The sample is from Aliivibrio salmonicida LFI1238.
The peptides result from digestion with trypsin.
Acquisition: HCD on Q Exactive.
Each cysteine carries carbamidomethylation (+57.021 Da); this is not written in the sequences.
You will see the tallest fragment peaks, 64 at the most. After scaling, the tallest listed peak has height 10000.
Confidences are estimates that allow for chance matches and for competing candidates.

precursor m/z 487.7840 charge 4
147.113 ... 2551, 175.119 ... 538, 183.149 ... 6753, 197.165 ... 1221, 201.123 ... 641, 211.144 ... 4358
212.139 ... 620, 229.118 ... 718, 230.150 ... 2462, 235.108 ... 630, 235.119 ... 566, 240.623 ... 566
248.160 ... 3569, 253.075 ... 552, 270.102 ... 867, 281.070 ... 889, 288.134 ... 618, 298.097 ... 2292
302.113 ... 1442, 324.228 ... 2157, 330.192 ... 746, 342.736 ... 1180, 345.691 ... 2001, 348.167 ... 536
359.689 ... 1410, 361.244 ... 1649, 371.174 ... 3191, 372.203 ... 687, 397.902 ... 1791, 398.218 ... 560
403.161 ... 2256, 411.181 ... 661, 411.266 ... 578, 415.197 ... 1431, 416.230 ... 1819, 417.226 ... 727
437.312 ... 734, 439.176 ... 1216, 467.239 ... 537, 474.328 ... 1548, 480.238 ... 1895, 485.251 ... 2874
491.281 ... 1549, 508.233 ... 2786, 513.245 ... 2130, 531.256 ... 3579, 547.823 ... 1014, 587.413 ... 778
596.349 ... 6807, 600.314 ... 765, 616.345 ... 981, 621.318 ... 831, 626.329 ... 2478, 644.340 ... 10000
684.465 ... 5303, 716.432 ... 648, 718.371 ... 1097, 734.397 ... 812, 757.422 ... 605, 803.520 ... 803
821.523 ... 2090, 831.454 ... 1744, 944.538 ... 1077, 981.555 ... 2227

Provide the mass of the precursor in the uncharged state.
That works out to 1947.107 Da: (m/z − 1.00728) × 4.

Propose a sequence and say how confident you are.
KTWDLIPLCHPLLLTK
Confidence: confident, 99%

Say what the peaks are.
{"y_1": 147.11, "int. IP-CO": 183.15, "int. DL-CO": 201.12, "int. IP": 211.14, "b_2-H2O": 212.14, "int. DL": 229.12, "b_2": 230.15, "int. HP": 235.12, "y_2": 248.16, "int. CH-CO": 270.10, "int. TW": 288.13, "int. CH": 298.10, "int. WD": 302.11, "int. LIP": 324.23, "y_6^2": 342.74, "y_3": 361.24, "int. PLC": 371.17, "y_10^3": 397.90, "b_3-H2O": 398.22, "int. TWD": 403.16, "int. LCH": 411.18, "y_7^2": 411.27, "int. WDL": 415.20, "b_3": 416.23, "int. LIPL": 437.31, "y_4": 474.33, "y_8^2": 491.28, "int. PLCH": 508.23, "b_4-H2O": 513.25, "b_4": 531.26, "y_9^2": 547.82, "y_5": 587.41, "y_10^2": 596.35, "a_5": 616.35, "b_5-H2O": 626.33, "b_5": 644.34, "y_6": 684.47, "int. PLCHPL": 718.37, "b_6": 757.42, "y_7-H2O": 803.52, "y_7": 821.52, "y_8": 981.56}

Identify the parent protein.
Cyclic pyranopterin monophosphate synthase (moaC, B6EGI3), residues 68 to 83.

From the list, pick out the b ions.
b2, b3, b4, b5 and b6.

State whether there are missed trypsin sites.
The number of missed sites is 1: after K1.

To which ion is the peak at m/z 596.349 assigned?
The ion y_10^2 accounts for m/z 596.349: the last 10 residues (PLCHPLLLTK), charge 2+.